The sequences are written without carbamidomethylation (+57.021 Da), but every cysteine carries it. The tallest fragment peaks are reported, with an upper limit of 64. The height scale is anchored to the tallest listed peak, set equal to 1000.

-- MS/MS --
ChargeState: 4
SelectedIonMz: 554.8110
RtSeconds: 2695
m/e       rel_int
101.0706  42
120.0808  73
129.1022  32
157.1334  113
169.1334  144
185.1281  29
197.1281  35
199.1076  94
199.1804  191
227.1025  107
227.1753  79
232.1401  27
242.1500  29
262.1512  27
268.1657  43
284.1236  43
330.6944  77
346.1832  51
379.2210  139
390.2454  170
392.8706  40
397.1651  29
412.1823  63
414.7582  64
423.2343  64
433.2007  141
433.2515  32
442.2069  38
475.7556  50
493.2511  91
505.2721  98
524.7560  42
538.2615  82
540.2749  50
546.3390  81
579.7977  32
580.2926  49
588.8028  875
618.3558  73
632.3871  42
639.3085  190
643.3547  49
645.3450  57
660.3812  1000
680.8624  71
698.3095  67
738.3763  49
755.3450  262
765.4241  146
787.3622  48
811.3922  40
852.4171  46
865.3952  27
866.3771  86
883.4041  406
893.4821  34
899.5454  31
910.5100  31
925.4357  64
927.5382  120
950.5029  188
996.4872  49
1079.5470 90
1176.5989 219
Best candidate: YRILNPVAIPEGQFIDSRK (99%)
Modifications: none; Elemental formula: C101H162N28O28; Error: +1.6 ppm; Intensity explained: 67%; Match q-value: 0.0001; Protein match: Myosin-6 (MYH6, P13533); Position in protein: 724-742; Taxon: Homo sapiens; Stretches of unproven order: Y1-I3, S17-K19
Annotation: 390.2454 y3 +SRK; 505.2721 y4 +D; 618.3558 y5 +I; 765.4241 y6 +F; 893.4821 y7 +Q; 950.5029 y8 +G; 475.7556 y8++; 1079.5470 y9 +E; 540.2749 y9++; 1176.5989 y10 +P; 588.8028 y10++; 392.8706 y10+++; 645.3450 y11++ +I; 680.8624 y12++ +A; 433.2515 b3 +YRI; 546.3390 b4 +L; 660.3812 b5 +N; 330.6944 b5++; 379.2210 b6++ +P; 927.5382 b8 +VA; 129.1022 y1-H2O; 579.7977 y10-H2O++; 580.2926 y10-NH3++; 643.3547 b5-NH3; 910.5100 b8-NH3; 632.3871 a5; 899.5454 a8; 157.1334 internal AI-CO; 169.1334 internal PV-CO; 185.1281 internal AI; 197.1281 internal PV; 199.1076 internal PE-CO; 227.1025 internal PE; 268.1657 internal PVA; 284.1236 internal PEG; 412.1823 internal PEGQ; 101.0706 Q immonium; 120.0808 F immonium
Likely co-fragmented peptide: LLQDFFNGR/2 at m/z 555.29, with 227.1753 b2; 232.1401 y2; 346.1832 y3; 493.2511 y4; 755.3450 y6; 883.4041 y7; 996.4872 y8

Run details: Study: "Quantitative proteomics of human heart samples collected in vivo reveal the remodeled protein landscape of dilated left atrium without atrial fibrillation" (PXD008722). This sample is of Homo sapiens origin. Recorded for this sample: material: right atrium biopsy; clinical group: mitral valve regurgitation; fraction: 5. The protein sample was treated with trypsin for digestion. The mass spectrometer used was Q Exactive, with HCD as the fragmentation method.